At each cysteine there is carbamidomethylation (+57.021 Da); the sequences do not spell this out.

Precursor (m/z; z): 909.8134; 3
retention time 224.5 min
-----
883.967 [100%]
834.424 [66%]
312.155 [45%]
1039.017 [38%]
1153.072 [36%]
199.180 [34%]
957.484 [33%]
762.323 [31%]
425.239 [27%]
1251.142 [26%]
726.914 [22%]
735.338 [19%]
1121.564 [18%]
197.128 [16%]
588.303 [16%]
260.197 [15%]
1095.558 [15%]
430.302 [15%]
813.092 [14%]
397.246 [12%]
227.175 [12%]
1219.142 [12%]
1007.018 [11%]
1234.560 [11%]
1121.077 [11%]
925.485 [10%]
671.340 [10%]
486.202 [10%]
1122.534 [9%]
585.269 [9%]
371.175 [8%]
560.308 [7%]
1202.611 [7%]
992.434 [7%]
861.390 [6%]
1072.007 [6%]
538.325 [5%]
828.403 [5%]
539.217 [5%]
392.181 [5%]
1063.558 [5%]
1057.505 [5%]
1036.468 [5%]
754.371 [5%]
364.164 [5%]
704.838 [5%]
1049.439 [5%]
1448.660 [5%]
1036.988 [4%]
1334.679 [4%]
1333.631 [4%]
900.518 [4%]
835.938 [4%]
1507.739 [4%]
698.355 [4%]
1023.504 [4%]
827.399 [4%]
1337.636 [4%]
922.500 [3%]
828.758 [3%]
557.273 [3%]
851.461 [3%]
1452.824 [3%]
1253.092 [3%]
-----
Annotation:
883.967	y16^2
834.424	y22^3
312.155	internal PVD
1039.017	y18^2
1153.072	y20^2
199.180	a2
957.484	y17^2
425.239	internal IPVD
1251.142	y22^2
726.914	y13^2
735.338	internal PVDLYM[+15.9949]
197.128	internal PV
588.303	internal PVDLY
260.197	y2
1095.558	y19^2
430.302	y4
227.175	b2
1219.142	y22-CH4SO^2
1007.018	y18-CH4SO^2
1121.077	y20-CH4SO^2
925.485	y17-CH4SO^2
1202.611	y21^2
538.325	b5
539.217	internal DLYM[+15.9949]
392.181	internal DLY
1063.558	y19-CH4SO^2
1452.824	y13
Sequence: LIPVDLYM[+15.9949]PGCPPRPEAIFDAVIK (0.90)
Formula: C126H199N29O34S2 | Calculated monoisotopic mass: 2726.4176 Da | Error: +0.3 ppm | Observed mass: 2726.418 Da | Order taken from the database: P9-C11, P12-D20, A21-V22, I23-K24

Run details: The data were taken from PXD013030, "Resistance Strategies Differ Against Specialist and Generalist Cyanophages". Conditions of this sample: organism: Synechococcus; treatment: cyanophage infection. The proteins were cleaved with trypsin. The fragmentation method was HCD, and the measurements were made on Q Exactive.